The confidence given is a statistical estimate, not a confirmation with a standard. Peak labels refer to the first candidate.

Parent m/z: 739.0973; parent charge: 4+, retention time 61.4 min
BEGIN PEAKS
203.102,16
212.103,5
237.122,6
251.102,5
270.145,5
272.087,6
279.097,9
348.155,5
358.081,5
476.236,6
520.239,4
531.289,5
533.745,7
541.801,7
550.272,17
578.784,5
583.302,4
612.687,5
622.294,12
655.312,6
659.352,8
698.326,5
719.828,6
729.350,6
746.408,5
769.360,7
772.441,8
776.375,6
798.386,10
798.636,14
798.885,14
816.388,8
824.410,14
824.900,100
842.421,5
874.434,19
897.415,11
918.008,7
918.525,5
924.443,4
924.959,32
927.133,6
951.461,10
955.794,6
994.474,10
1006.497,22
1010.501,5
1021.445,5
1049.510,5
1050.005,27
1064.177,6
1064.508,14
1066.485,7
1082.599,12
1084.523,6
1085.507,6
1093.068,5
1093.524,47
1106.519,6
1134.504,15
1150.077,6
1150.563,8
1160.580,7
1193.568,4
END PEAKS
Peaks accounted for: 951.461 (y7+), 476.236 (y7++), 1066.485 (y8+ +N[Deamidated]), 533.745 (y8++), 655.312 (y10++ +KD), 719.828 (y11++ +E), 776.375 (y12++ +L), 824.900 (y13++ +P), 550.272 (y13+++), 874.434 (y14++ +V), 583.302 (y14+++), 924.959 (y15++ +T), 1006.497 (y16++ +Y), 1050.005 (y17++ +S), 1093.524 (y18++ +S), 729.350 (y18+++), 1150.077 (y19++ +L), 1193.568 (y20++ +S), 203.102 (b2+ +TT), 816.388 (y13-NH3++), 1084.523 (y18-H2O++), 348.155 (b3-H2O+), 251.102 (int SY), 279.097 (int YD)
Best hit: TTYDSSLSSYTVPLEKDN[Deamidated]SEEFRQR
Estimated confidence: 95%
Precursor mass error: -0.8 ppm
Intensity explained: 56%
Bond coverage: 14 of 24
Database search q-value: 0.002
From protein: Ataxin-2-like protein (Atxn2l, Q7TQH0)
Residues: 266-290
Species: Mus musculus

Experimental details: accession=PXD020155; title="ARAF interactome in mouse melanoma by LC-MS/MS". This one is from Mus musculus. Cleavage enzyme: trypsin. Fragmentation: HCD; instrument: Q Exactive HF-X.